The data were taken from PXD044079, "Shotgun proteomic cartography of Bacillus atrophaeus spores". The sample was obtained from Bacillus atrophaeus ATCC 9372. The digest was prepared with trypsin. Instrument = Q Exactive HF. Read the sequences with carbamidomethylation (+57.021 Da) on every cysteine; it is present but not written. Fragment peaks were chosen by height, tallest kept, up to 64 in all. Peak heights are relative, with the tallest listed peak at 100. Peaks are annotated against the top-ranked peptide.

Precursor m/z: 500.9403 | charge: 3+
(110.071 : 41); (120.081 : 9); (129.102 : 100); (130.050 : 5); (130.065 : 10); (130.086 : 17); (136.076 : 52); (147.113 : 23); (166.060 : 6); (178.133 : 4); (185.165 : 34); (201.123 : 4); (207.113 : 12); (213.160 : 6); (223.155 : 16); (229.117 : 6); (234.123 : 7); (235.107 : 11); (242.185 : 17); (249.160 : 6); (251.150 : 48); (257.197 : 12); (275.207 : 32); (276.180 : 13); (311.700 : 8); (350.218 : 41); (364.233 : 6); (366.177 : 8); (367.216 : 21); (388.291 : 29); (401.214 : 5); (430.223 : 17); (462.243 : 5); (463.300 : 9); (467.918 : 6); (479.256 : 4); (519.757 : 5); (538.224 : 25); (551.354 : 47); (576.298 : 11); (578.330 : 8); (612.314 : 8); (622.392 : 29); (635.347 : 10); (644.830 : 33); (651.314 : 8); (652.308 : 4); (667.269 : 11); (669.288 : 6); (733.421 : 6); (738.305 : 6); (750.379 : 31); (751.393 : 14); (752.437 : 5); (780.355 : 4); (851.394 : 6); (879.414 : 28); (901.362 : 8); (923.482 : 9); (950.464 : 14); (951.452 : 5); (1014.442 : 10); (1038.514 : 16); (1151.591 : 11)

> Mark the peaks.
110.071 -> imm(H); 129.102 -> y1-H2O+; 130.086 -> y1-NH3+; 136.076 -> imm(Y); 147.113 -> y1+; 185.165 -> a2+; 201.123 -> internal LD-CO; 207.113 -> internal AY-CO; 213.160 -> b2+; 223.155 -> internal LH-CO; 229.117 -> internal LD; 235.107 -> internal AY; 242.185 -> internal LK; 251.150 -> internal LH; 257.197 -> y2-H2O+; 275.207 -> y2+; 276.180 -> y4++; 311.700 -> y5++; 350.218 -> b3+; 364.233 -> internal LHL; 366.177 -> internal HLD; 367.216 -> y6-H2O++; 388.291 -> y3+; 430.223 -> y11+++; 462.243 -> y8++; 463.300 -> b4+; 467.918 -> y12+++; 519.757 -> y9++; 551.354 -> y4+; 576.298 -> y10++; 578.330 -> b5+; 622.392 -> y5+; 635.347 -> b6+; 644.830 -> y11++; 733.421 -> y6-H2O+; 750.379 -> b7+; 879.414 -> b8+; 923.482 -> y8+; 950.464 -> b9+; 1038.514 -> y9+; 1151.591 -> y10+

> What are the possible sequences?
VLHLDGDEAYLKK 0.99